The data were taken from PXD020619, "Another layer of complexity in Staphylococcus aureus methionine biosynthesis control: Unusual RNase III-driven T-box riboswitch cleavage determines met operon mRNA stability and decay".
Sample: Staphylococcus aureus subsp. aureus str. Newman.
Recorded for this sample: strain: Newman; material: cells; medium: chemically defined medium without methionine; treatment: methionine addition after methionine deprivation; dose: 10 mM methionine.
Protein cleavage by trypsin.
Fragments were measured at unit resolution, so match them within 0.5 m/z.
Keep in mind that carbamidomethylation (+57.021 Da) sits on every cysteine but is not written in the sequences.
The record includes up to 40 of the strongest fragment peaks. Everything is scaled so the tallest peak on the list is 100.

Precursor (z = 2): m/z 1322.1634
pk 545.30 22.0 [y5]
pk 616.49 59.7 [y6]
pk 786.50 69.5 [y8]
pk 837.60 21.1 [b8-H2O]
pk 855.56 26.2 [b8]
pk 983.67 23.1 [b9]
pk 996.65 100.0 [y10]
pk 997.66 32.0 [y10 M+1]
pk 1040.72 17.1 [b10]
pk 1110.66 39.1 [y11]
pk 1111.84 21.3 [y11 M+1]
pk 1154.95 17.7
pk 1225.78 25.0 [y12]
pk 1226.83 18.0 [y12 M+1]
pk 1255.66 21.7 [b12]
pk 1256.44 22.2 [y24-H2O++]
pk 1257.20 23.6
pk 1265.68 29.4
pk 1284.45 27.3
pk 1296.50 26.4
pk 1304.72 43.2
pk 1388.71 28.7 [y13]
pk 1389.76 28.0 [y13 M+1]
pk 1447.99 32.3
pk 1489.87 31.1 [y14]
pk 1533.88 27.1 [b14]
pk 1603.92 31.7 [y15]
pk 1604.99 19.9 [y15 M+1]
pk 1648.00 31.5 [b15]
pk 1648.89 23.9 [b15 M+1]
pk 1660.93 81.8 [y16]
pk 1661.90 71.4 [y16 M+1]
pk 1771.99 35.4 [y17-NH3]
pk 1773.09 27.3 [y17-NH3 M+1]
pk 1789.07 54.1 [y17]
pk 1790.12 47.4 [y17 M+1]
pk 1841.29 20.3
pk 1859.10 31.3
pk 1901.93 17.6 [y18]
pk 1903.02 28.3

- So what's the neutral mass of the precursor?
  2642.312 Da, from (m/z − 1.00728) × 2.

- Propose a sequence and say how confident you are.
  NPTLSQTIQGNTYDNPIGLAAGFDK[Label:13C(6)15N(2)] - 99%

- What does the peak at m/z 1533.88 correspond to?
  It is b14 at m/z 1533.88: the first 14 residues (NPTLSQTIQGNTYD), charge 1+.

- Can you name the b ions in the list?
  b8, b9, b10, b12, b14 and b15.

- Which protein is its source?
  Dihydroorotate dehydrogenase (quinone) (pyrD, A0A0H3KAP8), residues 46 to 70.

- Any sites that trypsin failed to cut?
  No.